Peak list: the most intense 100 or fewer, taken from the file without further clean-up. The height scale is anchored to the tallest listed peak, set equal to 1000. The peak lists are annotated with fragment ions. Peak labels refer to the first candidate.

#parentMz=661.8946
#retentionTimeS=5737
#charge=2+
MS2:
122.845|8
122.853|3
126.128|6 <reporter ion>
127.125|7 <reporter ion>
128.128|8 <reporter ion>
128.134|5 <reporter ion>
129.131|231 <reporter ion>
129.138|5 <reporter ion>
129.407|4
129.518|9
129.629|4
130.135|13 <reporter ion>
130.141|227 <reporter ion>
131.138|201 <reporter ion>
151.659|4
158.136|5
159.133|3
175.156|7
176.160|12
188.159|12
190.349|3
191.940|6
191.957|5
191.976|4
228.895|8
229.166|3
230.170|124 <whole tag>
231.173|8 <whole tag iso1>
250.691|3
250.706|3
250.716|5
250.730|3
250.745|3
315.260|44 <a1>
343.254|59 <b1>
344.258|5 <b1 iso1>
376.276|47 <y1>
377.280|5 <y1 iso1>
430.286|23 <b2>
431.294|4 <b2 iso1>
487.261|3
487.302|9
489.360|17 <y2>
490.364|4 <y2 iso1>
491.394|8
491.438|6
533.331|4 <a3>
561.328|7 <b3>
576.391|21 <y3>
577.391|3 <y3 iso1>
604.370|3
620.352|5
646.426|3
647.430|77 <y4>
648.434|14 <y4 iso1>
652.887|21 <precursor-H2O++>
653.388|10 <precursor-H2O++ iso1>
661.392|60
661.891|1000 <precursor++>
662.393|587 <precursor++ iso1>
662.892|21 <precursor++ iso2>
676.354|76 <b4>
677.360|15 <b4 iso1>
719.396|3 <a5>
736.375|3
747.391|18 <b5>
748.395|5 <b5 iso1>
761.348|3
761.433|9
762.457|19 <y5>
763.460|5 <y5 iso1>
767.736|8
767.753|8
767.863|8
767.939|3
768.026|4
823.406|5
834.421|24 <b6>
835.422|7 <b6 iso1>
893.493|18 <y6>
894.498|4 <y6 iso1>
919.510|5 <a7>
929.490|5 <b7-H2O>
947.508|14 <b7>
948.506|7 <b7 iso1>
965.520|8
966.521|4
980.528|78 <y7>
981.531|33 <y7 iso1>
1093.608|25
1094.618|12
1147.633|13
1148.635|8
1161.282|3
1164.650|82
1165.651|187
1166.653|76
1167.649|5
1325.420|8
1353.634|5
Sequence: (+229.16)-ISMDASLK(+229.16) (confidence 0.99)
Modifications: a TMT 6/10/11-plex tag on the N-terminus and a TMT 6/10/11-plex tag on K8; Monoisotopic mass: 1321.7681 Da; Explained intensity: 82%; Backbone bonds with an ion: 7 of 7; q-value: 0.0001; Taxon: Lacticaseibacillus rhamnosus; Precursor neutral mass: 1321.775 Da; Order taken from the database: none

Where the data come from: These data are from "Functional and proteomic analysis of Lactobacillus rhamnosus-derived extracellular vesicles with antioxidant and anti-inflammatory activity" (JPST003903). The sample material stems from Lacticaseibacillus rhamnosus. The sample: strain: BS-Pro-8 (KCTC 15876BP); material: bacterial vesicles (extracellular vesicles and cell-derived vesicles, pooled); method: TMT 6-plex, nano-LC C18, Orbitrap Exploris 480; tmt channels: extracellular vesicles and cell-derived vesicles. Proteolytic enzyme: trypsin. Fragmentation: HCD.